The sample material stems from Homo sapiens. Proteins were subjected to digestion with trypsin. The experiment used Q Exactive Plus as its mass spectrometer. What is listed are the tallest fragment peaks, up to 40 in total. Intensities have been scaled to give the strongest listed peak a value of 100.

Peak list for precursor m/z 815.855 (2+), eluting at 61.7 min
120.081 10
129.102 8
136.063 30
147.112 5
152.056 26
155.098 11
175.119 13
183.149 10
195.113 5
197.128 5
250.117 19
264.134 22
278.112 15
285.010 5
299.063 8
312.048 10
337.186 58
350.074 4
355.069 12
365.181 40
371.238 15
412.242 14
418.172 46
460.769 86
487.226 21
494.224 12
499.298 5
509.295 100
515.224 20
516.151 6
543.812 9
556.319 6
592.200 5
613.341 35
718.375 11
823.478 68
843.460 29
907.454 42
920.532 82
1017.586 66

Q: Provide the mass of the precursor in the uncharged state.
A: The expression (m/z − 1.00728) × 2 evaluates to 1629.695 Da.

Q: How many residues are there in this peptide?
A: 16 residues long.

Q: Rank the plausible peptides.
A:
#1 [Gln->pyro-Glu]-QS[Phospho]PAS[Phospho]PPPLGGGAPVR - confident

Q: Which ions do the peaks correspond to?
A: y1 175.119, int PP 195.113, int PV 197.128, b3-98 278.112, y3 371.238, y9(2+) 412.242, y10(2+) 460.769, y5 499.298, y11(2+) 509.295, b5-98 516.151, y6 556.319, y7 613.341, y9 823.478, y10 920.532, y11 1017.586

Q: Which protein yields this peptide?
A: Protein scribble homolog (SCRIB, Q14160), residues 1444 to 1459.